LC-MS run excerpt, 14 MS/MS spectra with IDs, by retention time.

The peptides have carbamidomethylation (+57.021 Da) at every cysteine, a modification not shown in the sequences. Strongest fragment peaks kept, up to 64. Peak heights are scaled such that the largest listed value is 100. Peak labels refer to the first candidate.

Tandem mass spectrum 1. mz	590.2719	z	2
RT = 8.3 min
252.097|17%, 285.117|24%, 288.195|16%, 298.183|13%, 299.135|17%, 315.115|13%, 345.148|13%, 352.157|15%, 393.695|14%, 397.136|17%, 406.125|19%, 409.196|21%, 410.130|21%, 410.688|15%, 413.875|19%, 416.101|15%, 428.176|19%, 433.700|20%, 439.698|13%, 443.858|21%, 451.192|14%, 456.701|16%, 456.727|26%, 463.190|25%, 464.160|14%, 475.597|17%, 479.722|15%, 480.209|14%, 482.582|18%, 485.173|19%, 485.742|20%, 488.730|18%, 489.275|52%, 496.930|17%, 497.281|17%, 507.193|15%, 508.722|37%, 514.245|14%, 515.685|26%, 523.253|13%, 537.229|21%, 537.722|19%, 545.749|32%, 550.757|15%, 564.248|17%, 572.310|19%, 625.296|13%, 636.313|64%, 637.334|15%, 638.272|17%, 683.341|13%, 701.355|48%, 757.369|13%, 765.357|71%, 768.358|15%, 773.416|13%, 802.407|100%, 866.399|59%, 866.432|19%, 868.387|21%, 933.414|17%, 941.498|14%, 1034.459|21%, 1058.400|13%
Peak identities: 489.275 [y4] | 636.313 [y5] | 765.357 [y6] | 866.399 [y7] | 433.700 [y7²⁺] | 572.310 [y5-CH4SO] | 701.355 [y6-CH4SO] | 488.730 [y8-H2O²⁺] | 1034.459 [y9-NH3] | 545.749 [y10-H2O²⁺]
Suggested sequence: AGGQTEM(+15.99)NSLR
Confidence: very likely

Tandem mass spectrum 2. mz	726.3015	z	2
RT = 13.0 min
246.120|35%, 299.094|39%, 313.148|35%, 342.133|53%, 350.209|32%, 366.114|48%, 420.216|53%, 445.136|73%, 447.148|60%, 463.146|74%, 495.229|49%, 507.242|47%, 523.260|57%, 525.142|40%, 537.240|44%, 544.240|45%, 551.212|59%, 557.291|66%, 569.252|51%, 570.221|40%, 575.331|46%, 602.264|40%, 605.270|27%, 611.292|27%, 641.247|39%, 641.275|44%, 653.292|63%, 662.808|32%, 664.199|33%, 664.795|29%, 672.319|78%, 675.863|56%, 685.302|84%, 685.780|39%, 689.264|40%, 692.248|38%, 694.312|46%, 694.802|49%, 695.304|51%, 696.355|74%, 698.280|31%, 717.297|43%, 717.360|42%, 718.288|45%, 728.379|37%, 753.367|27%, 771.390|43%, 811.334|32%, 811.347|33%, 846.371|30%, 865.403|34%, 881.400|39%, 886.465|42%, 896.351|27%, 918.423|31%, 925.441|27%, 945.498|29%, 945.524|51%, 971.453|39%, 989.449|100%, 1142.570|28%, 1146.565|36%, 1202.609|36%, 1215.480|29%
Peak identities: 557.291 [y4] | 672.319 [y5] | 771.390 [y6] | 918.423 [y7] | 989.449 [y8] | 495.229 [y8²⁺] | 463.146 [b4] | 753.367 [y6-H2O] | 971.453 [y8-H2O] | 445.136 [b4-H2O] | 694.312 [parent-CH4SO²⁺] | 717.297 [parent-H2O²⁺]
Suggested sequence: EDAM(+15.99)AM(+15.99)VDHCLK
Confidence: very likely

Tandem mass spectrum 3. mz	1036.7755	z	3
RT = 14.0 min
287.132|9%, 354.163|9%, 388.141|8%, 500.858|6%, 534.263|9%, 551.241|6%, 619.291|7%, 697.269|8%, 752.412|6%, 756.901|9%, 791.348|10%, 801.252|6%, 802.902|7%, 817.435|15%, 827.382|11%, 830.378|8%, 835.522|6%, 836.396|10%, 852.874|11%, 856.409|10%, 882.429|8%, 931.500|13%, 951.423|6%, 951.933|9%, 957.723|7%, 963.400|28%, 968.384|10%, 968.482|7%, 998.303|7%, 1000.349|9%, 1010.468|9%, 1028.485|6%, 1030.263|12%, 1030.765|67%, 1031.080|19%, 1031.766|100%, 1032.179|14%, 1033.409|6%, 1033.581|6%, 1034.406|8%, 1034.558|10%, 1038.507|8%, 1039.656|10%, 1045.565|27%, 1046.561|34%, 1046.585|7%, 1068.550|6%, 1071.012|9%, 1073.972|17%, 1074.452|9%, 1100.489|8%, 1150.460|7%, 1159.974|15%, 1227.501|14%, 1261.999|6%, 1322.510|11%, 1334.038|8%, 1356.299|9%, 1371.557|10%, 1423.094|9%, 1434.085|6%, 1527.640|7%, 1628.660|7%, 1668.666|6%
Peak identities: 791.348 [y9] | 963.400 [y11] | 1322.510 [y14] | 1261.999 [y24²⁺] | 1434.085 [y27²⁺] | 1028.485 [b9] | 836.396 [b14²⁺] | 951.423 [b16²⁺] | 354.163 [b3-NH3] | 882.429 [b8-NH3] | 1010.468 [b9-H2O] | 827.382 [b14-H2O²⁺] | 1150.460 [b20-H2O²⁺] | 1030.765 [parent-H2O³⁺] | 1031.080 [parent-NH3³⁺] | 951.933 [b16²⁺ iso1]
Suggested sequence: QLESQALEEKERDDDDEDGDGDADGATGK
Confidence: very likely

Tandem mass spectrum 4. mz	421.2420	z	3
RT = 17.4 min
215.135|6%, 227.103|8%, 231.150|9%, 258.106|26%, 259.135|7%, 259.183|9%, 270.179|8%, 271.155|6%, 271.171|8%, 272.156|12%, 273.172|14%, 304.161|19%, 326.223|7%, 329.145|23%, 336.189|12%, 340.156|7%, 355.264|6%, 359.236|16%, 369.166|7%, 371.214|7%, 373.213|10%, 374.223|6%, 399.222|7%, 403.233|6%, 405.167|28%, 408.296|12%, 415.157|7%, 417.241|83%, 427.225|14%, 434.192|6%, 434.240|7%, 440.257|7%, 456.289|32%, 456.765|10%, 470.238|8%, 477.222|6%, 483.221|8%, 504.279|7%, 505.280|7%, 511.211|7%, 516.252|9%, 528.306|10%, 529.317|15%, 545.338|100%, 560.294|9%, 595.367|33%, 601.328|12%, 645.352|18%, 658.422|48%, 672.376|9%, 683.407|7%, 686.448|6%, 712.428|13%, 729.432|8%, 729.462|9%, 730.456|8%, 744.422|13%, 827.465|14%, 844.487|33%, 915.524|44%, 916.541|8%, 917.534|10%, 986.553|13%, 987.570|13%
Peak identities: 304.161 [y2] | 417.241 [y3] | 545.338 [y4] | 273.172 [y4²⁺] | 658.422 [y5] | 729.462 [y6] | 844.487 [y7] | 915.524 [y8] | 986.553 [y9] | 528.306 [y4-NH3] | 712.428 [y6-NH3] | 258.106 [internal AAD] | 329.145 [internal AADA]
Suggested sequence: KFAADAIKLER
Confidence: near certain

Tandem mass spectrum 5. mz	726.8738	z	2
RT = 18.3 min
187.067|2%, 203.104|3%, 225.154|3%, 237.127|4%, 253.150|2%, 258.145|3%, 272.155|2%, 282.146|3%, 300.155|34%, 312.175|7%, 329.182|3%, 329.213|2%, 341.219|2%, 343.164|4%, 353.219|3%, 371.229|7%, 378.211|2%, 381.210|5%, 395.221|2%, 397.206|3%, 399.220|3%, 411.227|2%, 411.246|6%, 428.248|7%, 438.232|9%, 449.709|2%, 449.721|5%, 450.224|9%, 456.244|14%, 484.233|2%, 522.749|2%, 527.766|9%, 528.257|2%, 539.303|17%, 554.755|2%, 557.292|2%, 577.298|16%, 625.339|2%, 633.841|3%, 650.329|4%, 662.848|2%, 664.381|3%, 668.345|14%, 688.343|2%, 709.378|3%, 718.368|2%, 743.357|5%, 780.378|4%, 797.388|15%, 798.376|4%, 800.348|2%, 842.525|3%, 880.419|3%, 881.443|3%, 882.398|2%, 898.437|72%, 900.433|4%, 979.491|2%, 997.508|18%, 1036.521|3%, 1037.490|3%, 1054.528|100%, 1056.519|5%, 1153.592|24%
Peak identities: 312.175 [y2] | 411.246 [y3] | 539.303 [y4] | 668.345 [y5] | 797.388 [y6] | 898.437 [y7] | 449.721 [y7²⁺] | 997.508 [y8] | 1054.528 [y9] | 527.766 [y9²⁺] | 1153.592 [y10] | 577.298 [y10²⁺] | 633.841 [y11²⁺] | 300.155 [b3] | 399.220 [b4] | 456.244 [b5] | 650.329 [y5-H2O] | 880.419 [y7-H2O] | 979.491 [y8-H2O] | 1036.521 [y9-H2O] | 1037.490 [y9-NH3] | 282.146 [b3-H2O] | 381.210 [b4-H2O] | 438.232 [b5-H2O] | 371.229 [a4] | 428.248 [a5] | 258.145 [internal GVT]
Suggested sequence: EGIVGVTEEQVHR
Confidence: near certain

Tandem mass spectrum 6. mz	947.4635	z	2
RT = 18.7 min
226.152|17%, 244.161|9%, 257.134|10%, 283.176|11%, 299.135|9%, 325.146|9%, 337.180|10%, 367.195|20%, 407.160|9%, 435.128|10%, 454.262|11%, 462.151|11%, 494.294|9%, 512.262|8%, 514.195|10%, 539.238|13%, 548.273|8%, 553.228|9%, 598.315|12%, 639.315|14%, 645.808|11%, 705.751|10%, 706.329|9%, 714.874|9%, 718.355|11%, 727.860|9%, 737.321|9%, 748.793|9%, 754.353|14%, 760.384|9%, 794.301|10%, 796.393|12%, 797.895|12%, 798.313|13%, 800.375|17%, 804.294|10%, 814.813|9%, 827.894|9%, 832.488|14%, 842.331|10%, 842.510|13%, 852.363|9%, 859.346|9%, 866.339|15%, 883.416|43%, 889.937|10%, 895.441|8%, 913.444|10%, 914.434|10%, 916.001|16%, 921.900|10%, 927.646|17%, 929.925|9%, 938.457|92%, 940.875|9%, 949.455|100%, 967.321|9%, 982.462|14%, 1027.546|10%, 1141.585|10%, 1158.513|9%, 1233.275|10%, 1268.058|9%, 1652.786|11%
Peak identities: 367.195 [y3] | 639.315 [y6] | 883.416 [y17²⁺] | 226.152 [b2] | 454.262 [b4] | 598.315 [b6] | 800.375 [b8] | 913.444 [b9] | 1141.585 [b11] | 337.180 [b3-H2O] | 895.441 [b9-H2O] | 938.457 [parent-H2O²⁺]
Suggested sequence: KPEVSGSDILDNNGTYGK
Confidence: very likely

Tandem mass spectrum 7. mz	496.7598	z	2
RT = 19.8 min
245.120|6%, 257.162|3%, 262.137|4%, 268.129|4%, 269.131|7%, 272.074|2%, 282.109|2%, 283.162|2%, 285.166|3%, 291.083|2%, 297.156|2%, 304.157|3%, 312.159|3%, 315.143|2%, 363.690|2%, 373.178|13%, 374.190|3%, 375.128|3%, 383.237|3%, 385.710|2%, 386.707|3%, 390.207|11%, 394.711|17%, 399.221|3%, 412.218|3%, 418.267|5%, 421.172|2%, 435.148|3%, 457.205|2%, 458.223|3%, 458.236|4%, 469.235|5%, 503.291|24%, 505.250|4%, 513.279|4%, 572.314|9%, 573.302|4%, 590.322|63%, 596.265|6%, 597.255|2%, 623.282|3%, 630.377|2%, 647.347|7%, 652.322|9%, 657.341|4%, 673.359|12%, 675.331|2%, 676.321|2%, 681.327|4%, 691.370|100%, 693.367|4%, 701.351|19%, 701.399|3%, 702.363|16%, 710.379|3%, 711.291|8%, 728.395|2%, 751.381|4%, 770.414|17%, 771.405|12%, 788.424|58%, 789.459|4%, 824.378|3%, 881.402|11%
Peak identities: 390.207 [y3] | 503.291 [y4] | 590.322 [y5] | 691.370 [y6] | 788.424 [y7] | 394.711 [y7²⁺] | 245.120 [y2-NH3] | 373.178 [y3-NH3] | 572.314 [y5-H2O] | 573.302 [y5-NH3] | 673.359 [y6-H2O] | 770.414 [y7-H2O] | 385.710 [y7-H2O²⁺]
Suggested sequence: GFPTSLQSR
Confidence: near certain
Likely co-fragmented peptide: LGLDYEER, 2+, precursor 497.74. Ions: 399.221 [b4] | 596.265 [y4] | 711.291 [y5] | 824.378 [y6]

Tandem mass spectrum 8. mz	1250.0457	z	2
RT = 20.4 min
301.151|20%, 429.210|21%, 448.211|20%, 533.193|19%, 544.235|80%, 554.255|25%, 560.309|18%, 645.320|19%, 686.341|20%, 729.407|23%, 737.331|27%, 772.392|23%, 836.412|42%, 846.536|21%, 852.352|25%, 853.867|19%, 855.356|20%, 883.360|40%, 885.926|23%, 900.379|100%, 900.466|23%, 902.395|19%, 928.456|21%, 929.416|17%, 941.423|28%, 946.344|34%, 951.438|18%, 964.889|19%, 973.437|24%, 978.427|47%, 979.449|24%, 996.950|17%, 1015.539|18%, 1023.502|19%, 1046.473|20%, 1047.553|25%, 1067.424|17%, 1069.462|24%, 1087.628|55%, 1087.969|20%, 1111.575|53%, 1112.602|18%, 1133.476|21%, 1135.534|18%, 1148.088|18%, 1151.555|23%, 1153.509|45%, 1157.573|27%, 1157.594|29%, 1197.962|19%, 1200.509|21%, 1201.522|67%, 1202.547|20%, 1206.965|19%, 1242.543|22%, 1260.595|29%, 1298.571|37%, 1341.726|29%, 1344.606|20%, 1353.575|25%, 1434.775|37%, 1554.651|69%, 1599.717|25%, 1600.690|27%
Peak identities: 772.392 [y8] | 1201.522 [y12] | 1599.717 [y16] | 978.427 [y19²⁺] | 301.151 [b3] | 429.210 [b4] | 544.235 [b5] | 900.379 [b8] | 1298.571 [b12] | 883.360 [b8-NH3] | 979.449 [b9-H2O]
Suggested sequence: QTAQDPCVPDSVPGCDAAAAEPSR
Confidence: very likely

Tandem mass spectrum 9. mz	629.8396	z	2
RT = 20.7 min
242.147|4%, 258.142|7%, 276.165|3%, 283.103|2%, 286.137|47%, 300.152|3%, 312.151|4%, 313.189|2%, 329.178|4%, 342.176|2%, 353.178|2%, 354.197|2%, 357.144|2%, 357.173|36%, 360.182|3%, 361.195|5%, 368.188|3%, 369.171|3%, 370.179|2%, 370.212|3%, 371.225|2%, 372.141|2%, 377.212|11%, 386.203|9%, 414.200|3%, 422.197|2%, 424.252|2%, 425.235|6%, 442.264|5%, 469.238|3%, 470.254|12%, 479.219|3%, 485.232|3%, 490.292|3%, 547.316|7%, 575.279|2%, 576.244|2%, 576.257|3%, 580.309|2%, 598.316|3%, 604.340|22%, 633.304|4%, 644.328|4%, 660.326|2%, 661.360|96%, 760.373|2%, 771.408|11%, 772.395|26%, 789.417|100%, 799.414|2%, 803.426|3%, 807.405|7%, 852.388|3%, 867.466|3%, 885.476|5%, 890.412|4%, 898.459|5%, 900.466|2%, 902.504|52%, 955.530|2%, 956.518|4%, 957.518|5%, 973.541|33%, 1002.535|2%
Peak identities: 276.165 [y2] | 377.212 [y3] | 490.292 [y4] | 547.316 [y5] | 604.340 [y6] | 661.360 [y7] | 789.417 [y8] | 902.504 [y9] | 973.541 [y10] | 286.137 [b3] | 357.173 [b4] | 470.254 [b5] | 598.316 [b6] | 360.182 [y3-NH3] | 644.328 [y7-NH3] | 771.408 [y8-H2O] | 772.395 [y8-NH3] | 386.203 [y8-H2O²⁺] | 885.476 [y9-NH3] | 955.530 [y10-H2O] | 956.518 [y10-NH3] | 580.309 [b6-H2O] | 258.142 [a3] | 329.178 [a4] | 442.264 [a5] | 242.147 [internal LQ] | 300.152 [internal DIA] | 957.518 [y10-NH3 iso1]
Suggested sequence: GDIALQGGGLTTR
Confidence: near certain

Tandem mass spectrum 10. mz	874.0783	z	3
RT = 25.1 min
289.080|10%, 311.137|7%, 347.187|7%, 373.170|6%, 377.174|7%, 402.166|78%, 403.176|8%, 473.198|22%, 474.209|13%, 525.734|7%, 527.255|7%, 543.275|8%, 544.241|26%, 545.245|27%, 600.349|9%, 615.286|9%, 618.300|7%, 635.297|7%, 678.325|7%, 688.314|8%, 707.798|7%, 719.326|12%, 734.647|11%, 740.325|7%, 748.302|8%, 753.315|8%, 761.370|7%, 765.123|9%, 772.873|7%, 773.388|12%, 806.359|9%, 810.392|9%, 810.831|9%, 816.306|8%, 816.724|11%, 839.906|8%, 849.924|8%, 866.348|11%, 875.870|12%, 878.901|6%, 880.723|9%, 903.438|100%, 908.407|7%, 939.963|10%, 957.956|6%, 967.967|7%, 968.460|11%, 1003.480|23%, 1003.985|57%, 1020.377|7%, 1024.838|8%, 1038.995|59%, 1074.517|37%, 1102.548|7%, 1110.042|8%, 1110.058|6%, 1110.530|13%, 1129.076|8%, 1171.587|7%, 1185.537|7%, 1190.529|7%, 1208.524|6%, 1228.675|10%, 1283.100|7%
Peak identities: 347.187 [y3] | 1171.587 [y10] | 903.438 [y17²⁺] | 967.967 [y18²⁺] | 1003.480 [y19²⁺] | 1038.995 [y20²⁺] | 1074.517 [y21²⁺] | 1110.042 [y22²⁺] | 289.080 [b2] | 402.166 [b3] | 473.198 [b4] | 544.241 [b5] | 615.286 [b6] | 878.901 [b18-H2O²⁺]
Suggested sequence: (+42.01)-MDLAAAAEPGAGSQHPEVRDEVAEK
Confidence: very likely

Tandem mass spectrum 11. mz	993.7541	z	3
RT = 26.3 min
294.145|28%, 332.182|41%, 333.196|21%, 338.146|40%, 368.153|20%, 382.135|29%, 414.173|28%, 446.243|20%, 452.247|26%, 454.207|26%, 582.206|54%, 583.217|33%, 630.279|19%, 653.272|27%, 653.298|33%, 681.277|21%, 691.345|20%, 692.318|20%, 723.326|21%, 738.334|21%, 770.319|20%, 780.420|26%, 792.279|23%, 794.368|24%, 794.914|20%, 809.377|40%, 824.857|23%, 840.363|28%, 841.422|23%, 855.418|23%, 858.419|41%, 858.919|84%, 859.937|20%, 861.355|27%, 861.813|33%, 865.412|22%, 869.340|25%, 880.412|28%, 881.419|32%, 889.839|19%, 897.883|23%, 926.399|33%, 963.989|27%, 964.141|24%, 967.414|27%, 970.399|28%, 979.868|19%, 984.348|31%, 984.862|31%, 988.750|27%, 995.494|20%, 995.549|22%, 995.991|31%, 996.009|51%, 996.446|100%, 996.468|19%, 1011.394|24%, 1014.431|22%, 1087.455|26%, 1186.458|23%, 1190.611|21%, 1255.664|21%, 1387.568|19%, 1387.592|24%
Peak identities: 809.377 [y7] | 880.412 [y8] | 897.883 [y16²⁺] | 338.146 [b3] | 582.206 [b5] | 681.277 [b6] | 794.368 [b7] | 984.862 [b17-H2O²⁺]
Suggested sequence: AHEDEVLCCAFSSDDSYIATCSADKK
Confidence: very likely

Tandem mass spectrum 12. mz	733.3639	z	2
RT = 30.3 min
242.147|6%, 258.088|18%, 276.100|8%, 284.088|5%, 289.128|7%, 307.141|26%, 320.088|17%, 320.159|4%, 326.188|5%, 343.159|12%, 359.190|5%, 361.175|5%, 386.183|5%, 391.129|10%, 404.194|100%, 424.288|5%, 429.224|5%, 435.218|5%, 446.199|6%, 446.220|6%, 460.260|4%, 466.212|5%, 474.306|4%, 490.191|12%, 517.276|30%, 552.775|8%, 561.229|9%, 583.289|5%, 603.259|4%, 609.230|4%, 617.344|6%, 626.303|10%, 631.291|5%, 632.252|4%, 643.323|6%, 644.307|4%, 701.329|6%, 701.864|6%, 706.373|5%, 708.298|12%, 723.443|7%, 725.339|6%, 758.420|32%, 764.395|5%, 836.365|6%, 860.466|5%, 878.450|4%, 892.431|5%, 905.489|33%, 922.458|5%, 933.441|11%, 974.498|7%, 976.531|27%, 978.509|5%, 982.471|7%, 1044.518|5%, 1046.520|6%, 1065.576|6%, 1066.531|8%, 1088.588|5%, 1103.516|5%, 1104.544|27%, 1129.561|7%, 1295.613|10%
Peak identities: 307.141 [y2] | 404.194 [y3] | 517.276 [y4] | 758.420 [y7] | 905.489 [y8] | 976.531 [y9] | 1295.613 [y12] | 343.159 [b4] | 490.191 [b5] | 561.229 [b6] | 708.298 [b7] | 836.365 [b9] | 386.183 [y3-H2O] | 1044.518 [b11-H2O] | 242.147 [internal GAL] | 258.088 [internal PC] | 276.100 [internal GM(+15.99)A] | 320.088 [internal DGM(+15.99)] | 391.129 [internal ADGM(+15.99)]
Suggested sequence: VADGM(+15.99)AFGALLPCK
Confidence: near certain

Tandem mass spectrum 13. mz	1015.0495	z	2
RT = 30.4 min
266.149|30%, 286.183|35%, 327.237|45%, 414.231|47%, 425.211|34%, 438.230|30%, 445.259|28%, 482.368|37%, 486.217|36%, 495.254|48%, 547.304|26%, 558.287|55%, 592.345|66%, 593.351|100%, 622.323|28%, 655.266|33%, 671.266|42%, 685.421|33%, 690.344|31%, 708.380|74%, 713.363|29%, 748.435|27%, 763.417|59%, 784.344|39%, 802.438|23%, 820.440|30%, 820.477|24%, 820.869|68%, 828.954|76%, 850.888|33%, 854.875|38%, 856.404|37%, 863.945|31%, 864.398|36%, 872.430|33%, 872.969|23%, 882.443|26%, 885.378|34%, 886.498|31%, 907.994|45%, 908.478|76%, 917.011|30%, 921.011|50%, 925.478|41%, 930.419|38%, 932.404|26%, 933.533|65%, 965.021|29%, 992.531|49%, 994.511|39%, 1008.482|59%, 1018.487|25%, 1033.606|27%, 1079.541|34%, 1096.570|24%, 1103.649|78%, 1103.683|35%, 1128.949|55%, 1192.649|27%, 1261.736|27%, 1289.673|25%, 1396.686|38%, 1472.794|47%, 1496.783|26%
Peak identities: 592.345 [y5] | 820.440 [y7] | 933.533 [y8] | 828.954 [y16²⁺] | 907.994 [y18²⁺] | 558.287 [b7] | 1096.570 [b12] | 690.344 [y6-NH3] | 802.438 [y7-H2O] | 863.945 [y17-NH3²⁺] | 1079.541 [b12-NH3]
Suggested sequence: TLASAGGPDNLVLLDPGKYK
Confidence: very likely

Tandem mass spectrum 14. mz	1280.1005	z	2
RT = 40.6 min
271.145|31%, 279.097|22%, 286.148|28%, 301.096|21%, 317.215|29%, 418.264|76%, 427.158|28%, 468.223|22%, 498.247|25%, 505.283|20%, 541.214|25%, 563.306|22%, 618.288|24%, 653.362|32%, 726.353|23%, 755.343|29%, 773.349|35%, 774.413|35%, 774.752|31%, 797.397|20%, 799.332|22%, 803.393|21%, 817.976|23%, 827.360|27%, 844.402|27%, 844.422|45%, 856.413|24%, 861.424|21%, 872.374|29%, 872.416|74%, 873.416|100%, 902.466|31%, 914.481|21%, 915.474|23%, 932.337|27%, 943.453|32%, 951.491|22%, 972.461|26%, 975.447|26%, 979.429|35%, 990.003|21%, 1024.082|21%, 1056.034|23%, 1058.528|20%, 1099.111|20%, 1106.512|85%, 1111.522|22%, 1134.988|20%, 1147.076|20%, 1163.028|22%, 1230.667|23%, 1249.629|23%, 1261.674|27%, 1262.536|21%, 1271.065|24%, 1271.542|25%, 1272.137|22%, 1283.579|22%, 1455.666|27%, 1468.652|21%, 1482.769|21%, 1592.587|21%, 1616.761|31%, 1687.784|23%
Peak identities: 317.215 [y3] | 418.264 [y4] | 1616.761 [y15] | 1687.784 [y16] | 844.402 [y16²⁺] | 975.447 [y18²⁺] | 1106.512 [y20²⁺] | 773.349 [b6] | 872.416 [b7] | 943.453 [b8] | 1262.536 [b11] | 755.343 [b6-H2O] | 844.422 [a7]
Suggested sequence: TFVFDYVAGM(+15.99)DTTQESVFSTVAK
Confidence: very likely

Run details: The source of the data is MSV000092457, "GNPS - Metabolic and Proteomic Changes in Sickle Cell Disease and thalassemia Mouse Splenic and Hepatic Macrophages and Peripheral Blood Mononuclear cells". The origin of the sample is Mus musculus. Proteins were proteolysed with trypsin. The instrument was timsTOF Pro 2.